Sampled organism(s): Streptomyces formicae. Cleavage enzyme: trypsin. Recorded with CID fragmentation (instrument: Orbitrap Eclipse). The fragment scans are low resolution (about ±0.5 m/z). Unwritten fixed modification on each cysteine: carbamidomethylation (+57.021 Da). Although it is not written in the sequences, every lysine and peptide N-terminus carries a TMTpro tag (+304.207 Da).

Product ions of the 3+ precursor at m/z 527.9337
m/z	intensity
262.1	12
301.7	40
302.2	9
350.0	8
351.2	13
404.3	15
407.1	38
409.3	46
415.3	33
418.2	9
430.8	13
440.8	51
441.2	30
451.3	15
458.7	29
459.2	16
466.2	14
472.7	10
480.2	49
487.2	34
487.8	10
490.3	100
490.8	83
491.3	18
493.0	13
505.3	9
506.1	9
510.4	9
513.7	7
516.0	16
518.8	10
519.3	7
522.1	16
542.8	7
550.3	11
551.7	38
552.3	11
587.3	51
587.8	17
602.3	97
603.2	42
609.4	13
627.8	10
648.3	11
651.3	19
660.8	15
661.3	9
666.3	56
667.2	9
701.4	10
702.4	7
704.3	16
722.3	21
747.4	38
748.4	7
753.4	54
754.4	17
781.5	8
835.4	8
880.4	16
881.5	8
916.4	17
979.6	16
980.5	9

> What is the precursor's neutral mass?
In daltons, 1580.779, from (m/z − 1.00728) × 3.

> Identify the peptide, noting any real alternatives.
  VSFDYGEAFSR (0.99)

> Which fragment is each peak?
- 262.1: y(2)
- 409.3: y(3)
- 480.2: y(4)
- 609.4: y(5)
- 666.3: y(6)
- 415.3: y(7)++
- 472.7: y(8)++
- 404.3: b(1)
- 753.4: b(4)
- 916.4: b(5)
- 458.7: b(5)++
- 487.2: b(6)++
- 551.7: b(7)++
- 587.3: b(8)++
- 660.8: b(9)++
- 704.3: b(10)++
- 542.8: b(7)-H2O++
- 522.1: parent-H2O+++
- 667.2: y(6) 13C
- 754.4: b(4) 13C

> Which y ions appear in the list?
y2, y3, y4, y5, y6, y7 and y8.

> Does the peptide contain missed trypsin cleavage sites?
Zero missed sites.